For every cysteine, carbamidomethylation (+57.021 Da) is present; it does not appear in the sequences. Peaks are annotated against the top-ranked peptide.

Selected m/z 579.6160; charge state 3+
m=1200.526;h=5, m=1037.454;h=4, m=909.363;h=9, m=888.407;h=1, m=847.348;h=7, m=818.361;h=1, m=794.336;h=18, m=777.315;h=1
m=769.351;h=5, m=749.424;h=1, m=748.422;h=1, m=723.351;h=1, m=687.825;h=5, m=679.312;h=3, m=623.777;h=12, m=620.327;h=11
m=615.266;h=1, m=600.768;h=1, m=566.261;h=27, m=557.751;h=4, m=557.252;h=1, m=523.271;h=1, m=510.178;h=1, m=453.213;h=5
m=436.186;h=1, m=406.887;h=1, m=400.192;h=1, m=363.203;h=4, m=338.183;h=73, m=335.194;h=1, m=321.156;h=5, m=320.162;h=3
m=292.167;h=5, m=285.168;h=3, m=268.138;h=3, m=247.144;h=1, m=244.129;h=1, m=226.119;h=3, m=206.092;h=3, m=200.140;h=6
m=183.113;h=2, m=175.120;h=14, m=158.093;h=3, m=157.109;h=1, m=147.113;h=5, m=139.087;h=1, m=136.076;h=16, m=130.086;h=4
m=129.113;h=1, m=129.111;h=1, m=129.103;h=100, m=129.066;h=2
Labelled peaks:
y1 +R: 175.120
y2 +Y: 338.183
y3 +D: 453.213
y6 +PCH: 847.348
y8^2 +QR: 566.261
y9^2 +D: 623.777
y10^2 +K: 687.825
y11^2 +Y: 769.351
b2 +AK: 200.140
b3 +Y: 363.203
y1-18: 157.109
y1-17: 158.093
y2-17: 321.156
y3-17: 436.186
y8-18^2: 557.252
y8-17^2: 557.751
y9-17^2: 615.266
y10-17^2: 679.312
b2-17: 183.113
internal KD: 244.129
internal QR: 285.168
internal KY: 292.167
internal DQR: 400.192
internal PCHD: 510.178
immonium R: 129.113
immonium Y: 136.076
Interpretation: AKYKDQRPCHDYR
Probability: 99%
Mods: only the fixed ones
Molecular formula: C74H113N25O22S
Theoretical neutral mass: 1735.8213 Da
Precursor error: +2.8 ppm
Share of listed intensity explained: 53%
Cleavages seen: 8 of 12

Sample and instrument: The digestion used trypsin. The instrument was Q Exactive, and the fragmentation method was HCD.